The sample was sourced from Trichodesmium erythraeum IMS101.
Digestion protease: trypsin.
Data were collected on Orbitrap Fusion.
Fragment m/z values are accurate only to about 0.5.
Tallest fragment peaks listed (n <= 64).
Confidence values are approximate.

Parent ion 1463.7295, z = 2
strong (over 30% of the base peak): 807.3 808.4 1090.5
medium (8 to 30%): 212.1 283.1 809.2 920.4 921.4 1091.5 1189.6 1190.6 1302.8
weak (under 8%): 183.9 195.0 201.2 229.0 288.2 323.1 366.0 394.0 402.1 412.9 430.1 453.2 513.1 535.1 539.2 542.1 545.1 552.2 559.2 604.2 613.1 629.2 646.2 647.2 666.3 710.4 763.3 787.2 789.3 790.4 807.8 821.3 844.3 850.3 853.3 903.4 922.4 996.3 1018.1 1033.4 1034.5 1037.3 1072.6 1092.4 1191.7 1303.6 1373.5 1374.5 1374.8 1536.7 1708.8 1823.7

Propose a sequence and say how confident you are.
* DIEPNAFTDTNGDYAIVGLLPGTYTLR (99%)

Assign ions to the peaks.
807.3 y7, 1090.5 y10, 920.4 y8, 1091.5 y10 M+1, 1189.6 y11, 921.4 y8 M+1, 1190.6 y11 M+1, 1302.8 y12, 212.1 b2-NH3, 1303.6 y12 M+1, 903.4 y8-NH3, 1536.7 y14, 789.3 y7-H2O, 229.0 b2, 787.2 b7, 1708.8 y16, 201.2 a2, 1033.4 y9, 710.4 y6, 1072.6 y10-H2O, 1373.5 b13-NH3, 288.2 y2, 535.1 y4-NH3

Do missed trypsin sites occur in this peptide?
Zero.

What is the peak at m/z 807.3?
The m/z 807.3 peak is y7, meaning the last 7 residues (PGTYTLR), charge 1+.

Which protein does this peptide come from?
Cna B-type (Tery_3498, Q10YT6), residues 1113 to 1139.

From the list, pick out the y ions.
y2, y6, y7, y8, y9, y10, y11, y12, y14 and y16.